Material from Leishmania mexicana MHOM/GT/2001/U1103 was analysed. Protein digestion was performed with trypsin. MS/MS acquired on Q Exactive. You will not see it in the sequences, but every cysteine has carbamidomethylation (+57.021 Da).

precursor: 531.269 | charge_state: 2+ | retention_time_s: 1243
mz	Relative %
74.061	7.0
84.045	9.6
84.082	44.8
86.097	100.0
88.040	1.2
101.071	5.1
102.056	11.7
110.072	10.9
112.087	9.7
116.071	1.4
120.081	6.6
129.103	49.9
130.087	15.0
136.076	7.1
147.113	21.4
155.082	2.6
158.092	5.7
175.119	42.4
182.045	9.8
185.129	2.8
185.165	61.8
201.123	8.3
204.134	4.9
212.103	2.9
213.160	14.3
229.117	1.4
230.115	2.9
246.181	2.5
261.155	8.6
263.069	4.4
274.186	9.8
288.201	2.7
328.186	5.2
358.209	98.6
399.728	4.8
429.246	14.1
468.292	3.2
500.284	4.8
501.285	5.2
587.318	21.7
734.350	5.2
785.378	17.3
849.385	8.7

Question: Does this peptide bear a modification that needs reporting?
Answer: Yes, it is modified: oxidation on M4.

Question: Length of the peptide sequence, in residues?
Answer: Number of residues: 11.

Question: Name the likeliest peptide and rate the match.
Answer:
1. VLDM(ox)SAAPGGK, firm

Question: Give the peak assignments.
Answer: y1+ = 147.113, y2+ = 204.134, y3+ = 261.155, y4+ = 358.209, y5+ = 429.246, y6+ = 500.284, y7+ = 587.318, y8+ = 734.350, y9+ = 849.385, b2+ = 213.160, b3+ = 328.186, y1-H2O+ = 129.103, y1-NH3+ = 130.087, y9-CH4SO+ = 785.378, a2+ = 185.165, internal PG = 155.082, internal LD-CO = 201.123, internal PGG = 212.103, internal LD = 229.117, internal SAA = 230.115, internal DM(ox) = 263.069, immonium K-NH3 = 84.082, immonium L/I = 86.097, immonium D = 88.040

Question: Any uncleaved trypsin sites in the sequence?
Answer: None.

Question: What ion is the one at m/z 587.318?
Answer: The ion at m/z 587.318 is y7+, corresponding to the last 7 residues (SAAPGGK), charge 1+.

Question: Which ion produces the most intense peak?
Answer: At m/z 86.097 the ion is immonium L/I, which denotes the immonium ion of leucine or isoleucine.

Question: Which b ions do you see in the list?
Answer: b2 and b3.